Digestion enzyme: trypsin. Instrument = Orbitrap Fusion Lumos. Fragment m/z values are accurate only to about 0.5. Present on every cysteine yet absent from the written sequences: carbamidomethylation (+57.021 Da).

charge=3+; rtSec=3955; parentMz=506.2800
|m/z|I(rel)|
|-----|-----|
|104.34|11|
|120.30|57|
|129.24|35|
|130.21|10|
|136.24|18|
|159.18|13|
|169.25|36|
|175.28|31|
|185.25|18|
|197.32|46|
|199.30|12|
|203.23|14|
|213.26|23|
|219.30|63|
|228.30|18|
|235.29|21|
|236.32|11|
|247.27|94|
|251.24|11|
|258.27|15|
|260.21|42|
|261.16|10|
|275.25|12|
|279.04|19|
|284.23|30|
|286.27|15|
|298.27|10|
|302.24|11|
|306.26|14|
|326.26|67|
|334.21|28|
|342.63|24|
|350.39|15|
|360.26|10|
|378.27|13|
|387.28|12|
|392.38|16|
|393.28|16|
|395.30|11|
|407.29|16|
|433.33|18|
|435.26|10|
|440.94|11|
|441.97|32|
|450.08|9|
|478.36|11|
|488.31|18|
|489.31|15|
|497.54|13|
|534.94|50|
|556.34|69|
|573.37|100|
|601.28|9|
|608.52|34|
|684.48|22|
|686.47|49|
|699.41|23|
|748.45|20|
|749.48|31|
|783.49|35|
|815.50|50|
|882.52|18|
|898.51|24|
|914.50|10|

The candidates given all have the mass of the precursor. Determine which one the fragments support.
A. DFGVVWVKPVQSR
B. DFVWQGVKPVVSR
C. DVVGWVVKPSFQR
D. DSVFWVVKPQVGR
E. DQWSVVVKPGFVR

Choice D, DSVFWVVKPQVGR.

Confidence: 99%
Fragment ions:
| m/z | ion |
|---|---|
| 120.30 | Imm-F |
| 159.18 | Imm-W |
| 175.28 | y1+ |
| 203.23 | b2+ |
| 284.23 | b3-H2O+ |
| 302.24 | b3+ |
| 342.63 | y6++ |
| 392.38 | y7++ |
| 441.97 | y8++ |
| 534.94 | y9++ |
| 556.34 | y5+ |
| 608.52 | y10++ |
| 684.48 | y6+ |
| 783.49 | y7+ |
| 882.52 | y8+ |